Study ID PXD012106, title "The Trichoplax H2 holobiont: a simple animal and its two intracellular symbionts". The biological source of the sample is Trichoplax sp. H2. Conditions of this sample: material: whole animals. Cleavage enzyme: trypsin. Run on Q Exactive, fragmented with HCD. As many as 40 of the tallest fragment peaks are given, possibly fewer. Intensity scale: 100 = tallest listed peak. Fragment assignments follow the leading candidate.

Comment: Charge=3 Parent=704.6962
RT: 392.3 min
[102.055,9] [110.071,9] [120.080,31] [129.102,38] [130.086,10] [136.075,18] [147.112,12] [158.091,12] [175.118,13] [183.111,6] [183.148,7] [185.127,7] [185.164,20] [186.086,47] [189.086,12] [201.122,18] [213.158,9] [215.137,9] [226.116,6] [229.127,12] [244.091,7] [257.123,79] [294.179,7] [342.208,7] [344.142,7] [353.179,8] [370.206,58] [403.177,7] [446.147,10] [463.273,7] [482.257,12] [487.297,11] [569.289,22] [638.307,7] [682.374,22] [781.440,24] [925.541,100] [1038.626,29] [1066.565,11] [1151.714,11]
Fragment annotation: y(1) +K = 147.112; y(2) +F = 294.179; y(4) +ST = 482.257; y(5) +S = 569.289; y(6) +L = 682.374; y(7) +V = 781.440; y(10) +GDI = 1066.565; b(2) +TS = 189.086; b(4) +VD = 403.177; y(1)-H2O = 129.102; y(1)-NH3 = 130.086; internal DAG = 244.091; Imm-F = 120.080
Sequences that fit:
- TSVDLSAVSDAGDIVLSSTFK, probability 90%
Mods: none
Molecular formula: C91H150N22O35
Precursor error: +1.6 ppm
Matched intensity: 29%
Bond coverage: 9 of 20
From protein: Glycosyl hydrolase family 13 catalytic domain-containing protein (TRIADDRAFT_52838, B3RKN9)
Position in protein: 585-605
Order taken from the database: T1-S2, V3-D4, L5-A11, G12-I14, S18-T19